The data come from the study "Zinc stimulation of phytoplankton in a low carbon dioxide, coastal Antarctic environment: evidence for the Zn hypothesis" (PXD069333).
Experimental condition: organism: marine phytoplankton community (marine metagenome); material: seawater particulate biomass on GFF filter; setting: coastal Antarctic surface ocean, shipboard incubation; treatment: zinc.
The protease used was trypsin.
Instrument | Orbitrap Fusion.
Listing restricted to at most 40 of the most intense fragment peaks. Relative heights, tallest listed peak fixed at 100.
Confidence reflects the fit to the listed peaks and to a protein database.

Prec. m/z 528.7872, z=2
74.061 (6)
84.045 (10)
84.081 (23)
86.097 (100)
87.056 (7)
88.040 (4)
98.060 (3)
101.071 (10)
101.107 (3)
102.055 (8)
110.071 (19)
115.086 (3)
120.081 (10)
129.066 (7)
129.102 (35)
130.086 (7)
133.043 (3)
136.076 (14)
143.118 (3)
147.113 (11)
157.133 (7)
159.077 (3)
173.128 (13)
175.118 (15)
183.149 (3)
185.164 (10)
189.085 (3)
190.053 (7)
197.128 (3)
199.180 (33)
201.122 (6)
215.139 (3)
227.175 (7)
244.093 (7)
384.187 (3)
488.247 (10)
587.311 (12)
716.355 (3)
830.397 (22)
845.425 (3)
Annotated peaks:
  175.12 y1
  488.25 y4
  587.31 y5
  716.36 y6
  830.40 y7
  227.18 b2
  384.19 y3-NH3
  199.18 a2
  244.09 internal-NE
  84.05 imm(E-H2O)
  86.10 imm(L/I)
  87.06 imm(N)
  102.06 imm(E)
Peptide call: LINEVSPER (almost certain)
PTMs: none
Calculated mass: 1055.5611 Da
Precursor mass error: -1.2 ppm
Intensity explained: 52%